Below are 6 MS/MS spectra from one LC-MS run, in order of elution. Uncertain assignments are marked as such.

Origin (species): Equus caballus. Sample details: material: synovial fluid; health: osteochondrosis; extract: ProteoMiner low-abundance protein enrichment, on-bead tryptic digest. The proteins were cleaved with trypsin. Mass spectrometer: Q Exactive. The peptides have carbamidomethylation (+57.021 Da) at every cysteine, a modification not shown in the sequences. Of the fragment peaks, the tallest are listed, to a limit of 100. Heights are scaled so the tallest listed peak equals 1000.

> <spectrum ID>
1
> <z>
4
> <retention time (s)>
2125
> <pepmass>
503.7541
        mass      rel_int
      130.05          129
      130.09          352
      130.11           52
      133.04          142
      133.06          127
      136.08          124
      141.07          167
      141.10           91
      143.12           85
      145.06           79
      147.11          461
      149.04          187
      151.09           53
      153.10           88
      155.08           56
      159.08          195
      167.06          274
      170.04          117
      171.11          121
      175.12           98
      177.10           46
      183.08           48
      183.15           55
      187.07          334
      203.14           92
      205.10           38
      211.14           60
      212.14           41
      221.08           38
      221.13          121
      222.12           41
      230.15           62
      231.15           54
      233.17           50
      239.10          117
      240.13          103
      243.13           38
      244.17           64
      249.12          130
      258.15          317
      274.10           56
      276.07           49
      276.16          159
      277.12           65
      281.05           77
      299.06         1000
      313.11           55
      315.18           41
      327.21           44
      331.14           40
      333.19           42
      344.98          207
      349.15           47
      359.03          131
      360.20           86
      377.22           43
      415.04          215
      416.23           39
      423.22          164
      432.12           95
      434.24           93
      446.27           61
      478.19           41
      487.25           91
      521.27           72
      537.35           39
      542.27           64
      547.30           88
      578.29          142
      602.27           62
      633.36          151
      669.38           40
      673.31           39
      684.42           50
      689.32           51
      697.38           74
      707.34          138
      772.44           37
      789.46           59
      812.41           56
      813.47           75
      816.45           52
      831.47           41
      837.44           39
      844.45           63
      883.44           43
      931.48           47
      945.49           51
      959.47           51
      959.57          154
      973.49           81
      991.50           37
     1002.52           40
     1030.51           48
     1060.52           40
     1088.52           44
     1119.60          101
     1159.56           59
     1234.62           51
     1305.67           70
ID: KTFGSGEADCGLRPLFEK - confident
Bonds covered: 14 of 17
Ions assigned: [(130.09, "y1-NH3"), (133.04, "immonium C(cam)"), (147.11, "y1"), (212.14, "b2-H2O"), (230.15, "b2"), (258.15, "y2-H2O"), (274.10, "int SGE"), (276.16, "y2"), (327.21, "int GLR"), (331.14, "int CGL"), (349.15, "int FGSG"), (377.22, "b3"), (416.23, "b4-H2O"), (423.22, "y3"), (434.24, "b4"), (487.25, "int CGLR"), (521.27, "b5"), (578.29, "b6"), (633.36, "y5"), (689.32, "b7-H2O"), (707.34, "b7"), (772.44, "y6-NH3"), (789.46, "y6"), (959.57, "y8"), (1119.60, "y9"), (1234.62, "y10"), (1305.67, "y11")]

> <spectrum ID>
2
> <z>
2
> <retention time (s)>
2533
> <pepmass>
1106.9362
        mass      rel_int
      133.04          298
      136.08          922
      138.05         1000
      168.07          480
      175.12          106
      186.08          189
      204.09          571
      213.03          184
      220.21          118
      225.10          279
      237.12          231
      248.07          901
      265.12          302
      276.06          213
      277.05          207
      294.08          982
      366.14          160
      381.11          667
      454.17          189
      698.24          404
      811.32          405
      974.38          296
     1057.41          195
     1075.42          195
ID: HSGGDEDIYTYGSSVTYSCD - fairly confident
Bonds covered: 8 of 19
Ions assigned: [(133.04, "immonium C(cam)"), (136.08, "immonium Y"), (225.10, "b2"), (237.12, "int YT-CO"), (248.07, "int SC"), (265.12, "int YT"), (276.06, "y2-H2O"), (294.08, "y2"), (381.11, "y3"), (454.17, "b5"), (698.24, "b7"), (811.32, "b8"), (974.38, "b9"), (1057.41, "b10-H2O"), (1075.42, "b10")]

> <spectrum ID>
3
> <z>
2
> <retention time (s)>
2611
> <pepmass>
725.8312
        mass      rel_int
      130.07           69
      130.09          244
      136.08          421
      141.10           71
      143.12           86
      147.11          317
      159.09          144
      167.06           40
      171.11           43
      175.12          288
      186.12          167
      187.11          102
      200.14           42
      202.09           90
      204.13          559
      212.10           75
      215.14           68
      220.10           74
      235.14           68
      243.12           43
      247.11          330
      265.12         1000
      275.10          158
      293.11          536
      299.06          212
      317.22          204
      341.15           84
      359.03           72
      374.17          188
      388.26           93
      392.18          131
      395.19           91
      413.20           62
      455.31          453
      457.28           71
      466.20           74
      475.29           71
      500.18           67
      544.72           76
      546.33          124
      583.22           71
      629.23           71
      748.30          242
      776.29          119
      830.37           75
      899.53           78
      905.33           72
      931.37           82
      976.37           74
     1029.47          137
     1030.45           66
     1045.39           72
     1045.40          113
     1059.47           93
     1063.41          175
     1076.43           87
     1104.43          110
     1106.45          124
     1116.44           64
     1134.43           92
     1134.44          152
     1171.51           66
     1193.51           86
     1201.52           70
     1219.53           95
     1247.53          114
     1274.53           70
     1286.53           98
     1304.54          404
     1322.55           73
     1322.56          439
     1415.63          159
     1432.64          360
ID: no reliable match

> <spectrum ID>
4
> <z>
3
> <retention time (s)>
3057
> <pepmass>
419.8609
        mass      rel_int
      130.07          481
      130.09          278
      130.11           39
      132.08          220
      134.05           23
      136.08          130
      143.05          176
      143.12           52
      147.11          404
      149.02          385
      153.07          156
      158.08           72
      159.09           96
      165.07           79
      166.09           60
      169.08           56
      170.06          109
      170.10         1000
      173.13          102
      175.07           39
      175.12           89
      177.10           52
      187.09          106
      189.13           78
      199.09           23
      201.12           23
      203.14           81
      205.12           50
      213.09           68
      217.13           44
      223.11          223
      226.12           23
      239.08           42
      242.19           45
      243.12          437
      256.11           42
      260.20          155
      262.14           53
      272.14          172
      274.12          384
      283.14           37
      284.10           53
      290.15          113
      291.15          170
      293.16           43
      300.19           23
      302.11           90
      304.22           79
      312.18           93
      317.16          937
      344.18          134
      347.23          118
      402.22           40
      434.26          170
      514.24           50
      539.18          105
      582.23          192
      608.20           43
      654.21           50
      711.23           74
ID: DWVNDGLSSLK plus an aluminium ion in place of three protons (+23.958 Da), site not determined - fairly confident
Ions assigned: [(130.09, "y1-NH3"), (147.11, "y1"), (159.09, "immonium W"), (242.19, "y2-H2O"), (260.20, "y2"), (347.23, "y3"), (434.26, "y4"), (539.18, "b4"), (654.21, "b5"), (711.23, "b6")]

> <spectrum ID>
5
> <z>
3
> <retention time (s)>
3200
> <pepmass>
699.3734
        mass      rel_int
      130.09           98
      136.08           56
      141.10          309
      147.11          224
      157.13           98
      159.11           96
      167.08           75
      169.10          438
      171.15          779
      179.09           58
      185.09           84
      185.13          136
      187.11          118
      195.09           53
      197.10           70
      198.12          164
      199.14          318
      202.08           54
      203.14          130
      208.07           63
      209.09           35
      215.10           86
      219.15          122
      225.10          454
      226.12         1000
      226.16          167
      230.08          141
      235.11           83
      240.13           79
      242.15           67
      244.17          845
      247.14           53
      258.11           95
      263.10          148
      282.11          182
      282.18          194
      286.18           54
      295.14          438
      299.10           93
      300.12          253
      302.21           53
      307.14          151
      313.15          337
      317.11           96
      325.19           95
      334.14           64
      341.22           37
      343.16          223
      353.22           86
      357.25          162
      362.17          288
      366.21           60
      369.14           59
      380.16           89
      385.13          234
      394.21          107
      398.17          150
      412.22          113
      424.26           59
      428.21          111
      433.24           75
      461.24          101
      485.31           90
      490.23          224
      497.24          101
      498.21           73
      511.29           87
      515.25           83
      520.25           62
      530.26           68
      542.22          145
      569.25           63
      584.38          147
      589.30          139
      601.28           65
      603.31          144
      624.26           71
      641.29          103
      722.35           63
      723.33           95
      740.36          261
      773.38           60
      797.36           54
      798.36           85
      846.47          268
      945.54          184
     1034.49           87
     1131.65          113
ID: VVN[+0.9840]NSPQPQSVVFDVQIPK - tentative; alternatively VVNN[+0.9840]SPQPQSVVFDVQIPK - tentative
Ions assigned (best match): [(130.09, "y1-NH3"), (147.11, "y1"), (171.15, "a2"), (199.14, "b2"), (226.16, "y2-H2O"), (244.17, "y2"), (286.18, "a3"), (295.14, "int SPQ-H2O"), (299.10, "int N[+0.9840]NS-H2O"), (313.15, "int SPQ"), (317.11, "int N[+0.9840]NS"), (341.22, "int VQI"), (343.16, "int DVQ"), (357.25, "y3"), (362.17, "int VFD"), (412.22, "int PQSV"), (428.21, "b4"), (433.24, "int SVVF"), (461.24, "int VVFD"), (485.31, "y4"), (490.23, "int FDVQ"), (497.24, "b5-H2O"), (498.21, "b5-NH3"), (511.29, "int PQSVV"), (515.25, "b5"), (584.38, "y5"), (722.35, "b7-H2O"), (723.33, "b7-NH3"), (740.36, "b7"), (846.47, "y7"), (945.54, "y8"), (1034.49, "b10-H2O"), (1131.65, "y10")]

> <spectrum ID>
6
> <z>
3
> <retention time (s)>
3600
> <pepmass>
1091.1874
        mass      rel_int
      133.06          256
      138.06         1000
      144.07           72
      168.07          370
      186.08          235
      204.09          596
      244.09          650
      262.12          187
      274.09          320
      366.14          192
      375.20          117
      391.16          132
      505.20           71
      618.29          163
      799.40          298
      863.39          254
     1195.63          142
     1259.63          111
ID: DQFNLVCFNEEATQWKPSLVPASAENM[+15.9949]K as its M+2 isotope - tentative; alternatively DQFNLVCFNEEATQWKPSLVP[+15.9949]ASAENMK as its M+2 isotope - doubtful
Ions assigned (best match): [(244.09, "b2"), (375.20, "int FNL"), (391.16, "b3"), (505.20, "b4"), (618.29, "b5"), (799.40, "y8-CH4SO"), (863.39, "y8"), (1195.63, "y12-CH4SO"), (1259.63, "y12")]